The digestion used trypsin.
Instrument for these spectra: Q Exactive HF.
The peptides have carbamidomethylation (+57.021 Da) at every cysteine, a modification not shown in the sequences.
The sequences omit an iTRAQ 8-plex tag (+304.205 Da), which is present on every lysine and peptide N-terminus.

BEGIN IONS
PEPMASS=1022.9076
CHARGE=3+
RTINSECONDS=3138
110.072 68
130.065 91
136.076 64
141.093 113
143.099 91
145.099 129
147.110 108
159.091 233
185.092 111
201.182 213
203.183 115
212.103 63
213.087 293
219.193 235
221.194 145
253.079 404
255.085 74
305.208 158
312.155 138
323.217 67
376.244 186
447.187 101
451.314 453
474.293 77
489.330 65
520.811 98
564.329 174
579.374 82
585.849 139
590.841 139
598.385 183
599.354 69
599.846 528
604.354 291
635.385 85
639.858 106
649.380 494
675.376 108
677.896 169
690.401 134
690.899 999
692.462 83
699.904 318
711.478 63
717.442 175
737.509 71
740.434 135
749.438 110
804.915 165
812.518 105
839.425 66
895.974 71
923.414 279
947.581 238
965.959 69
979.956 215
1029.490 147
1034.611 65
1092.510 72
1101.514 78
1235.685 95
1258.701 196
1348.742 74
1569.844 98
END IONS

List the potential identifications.
KSSESAVTVPDVPSFDTLFK
ID confidence: 99%

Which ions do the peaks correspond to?
mz,ion
312.155,int VPD
447.187,int PSFD
451.314,y1
520.811,b4++
564.329,b5++
590.841,b6-H2O++
598.385,y2
599.846,b6++
649.380,b7++
690.899,b8-H2O++
699.904,b8++
737.509,b1
740.434,b9-H2O++
749.438,b9++
812.518,y4
1258.701,y8
1569.844,y11

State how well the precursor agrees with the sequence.
A theoretical m/z of 1022.9090 puts the error at -1.4 ppm.

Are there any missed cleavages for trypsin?
The peptide has 1, after K1.

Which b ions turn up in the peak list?
b1, b4, b5, b6, b7, b8 and b9.